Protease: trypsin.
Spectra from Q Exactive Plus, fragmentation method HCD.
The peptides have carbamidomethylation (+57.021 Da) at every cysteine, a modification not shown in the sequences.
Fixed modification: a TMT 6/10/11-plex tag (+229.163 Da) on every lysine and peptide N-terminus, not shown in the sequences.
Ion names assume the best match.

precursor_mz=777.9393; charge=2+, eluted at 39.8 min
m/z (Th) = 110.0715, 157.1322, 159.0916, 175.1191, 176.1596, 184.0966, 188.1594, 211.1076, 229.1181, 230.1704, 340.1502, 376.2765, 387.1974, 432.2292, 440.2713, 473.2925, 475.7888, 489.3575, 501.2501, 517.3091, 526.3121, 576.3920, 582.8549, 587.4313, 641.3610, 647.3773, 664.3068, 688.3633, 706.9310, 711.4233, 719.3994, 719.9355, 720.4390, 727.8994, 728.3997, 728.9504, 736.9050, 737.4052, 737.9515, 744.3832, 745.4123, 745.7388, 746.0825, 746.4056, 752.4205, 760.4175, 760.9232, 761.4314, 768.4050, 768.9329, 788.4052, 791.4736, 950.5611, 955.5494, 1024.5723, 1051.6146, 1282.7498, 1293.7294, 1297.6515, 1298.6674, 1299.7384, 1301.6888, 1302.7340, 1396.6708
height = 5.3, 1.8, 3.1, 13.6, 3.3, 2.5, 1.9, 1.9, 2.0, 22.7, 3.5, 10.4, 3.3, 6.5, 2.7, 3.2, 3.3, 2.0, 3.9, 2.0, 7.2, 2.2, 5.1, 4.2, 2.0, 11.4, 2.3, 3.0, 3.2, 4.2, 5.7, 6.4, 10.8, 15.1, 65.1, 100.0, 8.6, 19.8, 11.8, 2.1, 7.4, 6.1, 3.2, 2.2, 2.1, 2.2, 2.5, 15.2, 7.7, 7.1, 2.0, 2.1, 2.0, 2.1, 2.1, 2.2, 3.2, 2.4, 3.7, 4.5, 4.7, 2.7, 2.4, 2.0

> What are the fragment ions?
- 175.1191: y1
- 387.1974: y3
- 688.3633: y6
- 587.4313: b1
- 728.9504: p-98^2+
- 768.9329: p-18^2+
- 230.1704: cleaved tag

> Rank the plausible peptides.
1) KLS(ph)ISTPDR [fairly high, 90%]

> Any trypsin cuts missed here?
1 left uncut: after K1.